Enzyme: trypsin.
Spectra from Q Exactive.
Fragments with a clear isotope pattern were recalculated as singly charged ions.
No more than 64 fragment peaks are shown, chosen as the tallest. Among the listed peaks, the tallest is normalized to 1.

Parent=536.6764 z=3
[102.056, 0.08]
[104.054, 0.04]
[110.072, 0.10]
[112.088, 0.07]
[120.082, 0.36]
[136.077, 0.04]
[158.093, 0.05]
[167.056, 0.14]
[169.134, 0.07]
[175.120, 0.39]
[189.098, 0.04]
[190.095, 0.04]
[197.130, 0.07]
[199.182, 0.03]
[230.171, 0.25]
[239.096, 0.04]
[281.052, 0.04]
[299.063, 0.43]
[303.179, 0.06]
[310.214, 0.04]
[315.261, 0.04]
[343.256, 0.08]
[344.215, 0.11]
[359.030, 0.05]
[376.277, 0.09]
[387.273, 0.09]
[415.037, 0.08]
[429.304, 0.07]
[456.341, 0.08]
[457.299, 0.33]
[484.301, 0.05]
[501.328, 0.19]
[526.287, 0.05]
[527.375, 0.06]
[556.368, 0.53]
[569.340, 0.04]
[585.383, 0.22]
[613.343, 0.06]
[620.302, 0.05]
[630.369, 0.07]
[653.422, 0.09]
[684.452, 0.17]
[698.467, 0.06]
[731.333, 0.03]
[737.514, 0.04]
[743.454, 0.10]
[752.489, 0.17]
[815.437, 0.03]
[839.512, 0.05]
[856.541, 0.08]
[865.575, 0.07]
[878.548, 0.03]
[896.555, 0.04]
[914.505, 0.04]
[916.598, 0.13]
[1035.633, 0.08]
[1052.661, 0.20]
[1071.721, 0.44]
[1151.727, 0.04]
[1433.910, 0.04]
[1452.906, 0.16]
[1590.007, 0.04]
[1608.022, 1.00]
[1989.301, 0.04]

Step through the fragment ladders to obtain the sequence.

Precursor: m/z 536.6764; charge: 3+; neutral mass: 1607.007 Da.

y series, reading in from the C-terminus, initial value water plus a proton (19.018):
y1 175.120: +156.102 = R
y? 501.328: +326.208 = an unresolved gap
y? 630.369: +129.041 = E
y? 743.454: +113.085 = L/I
y? 856.541: +113.087 = L/I
y? 1052.661: +196.120 = a gap that may be P + V (this step gives no order)
y? 1151.727: +99.066 = V
End of the y ladder to MH+: 456.29 = a gap that may be A + R, or L/I + N, or Q + V, after taking off the terminal +229.16 (this step gives no order)

The b series goes from the N-terminus, and its starting value is a proton (1.007):
b1 344.215: +343.208 = N with the terminal +229.16
b2 457.299: +113.084 = L/I
b3 556.368: +99.069 = V
b4 653.422: +97.054 = P
b5 752.489: +99.067 = V
b6 865.575: +113.086 = L/I
b? 1433.910: +568.335 = an unresolved gap
Gap from the last b ion to MH+ - H2O: 156.09 = R

Partial sequence: (tmt)-NLVPVLLE(326.208 Da)R. Any L could be I.

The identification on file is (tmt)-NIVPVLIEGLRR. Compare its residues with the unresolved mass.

- GLR: calculated 326.207, observed 326.208
The whole peptide comes to 1607.009 Da, against 1607.007 measured.

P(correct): 0.99
Fragment annotation: immonium E = 102.056, immonium R-NH3 = 112.088, y1-NH3 = 158.093, y1 = 175.120, whole tag = 230.171, internal IVP = 310.214, b1 = 344.215, a2 = 429.304, b2 = 457.299, y4-NH3 = 484.301, y4 = 501.328, b3 = 556.368, y5-NH3 = 613.343, y5 = 630.369, b4 = 653.422, y6 = 743.454, b5 = 752.489, y7-NH3 = 839.512, y7 = 856.541, b6 = 865.575, y9-NH3 = 1035.633, y9 = 1052.661, y10 = 1151.727, b11 = 1433.910, precursor = 1608.022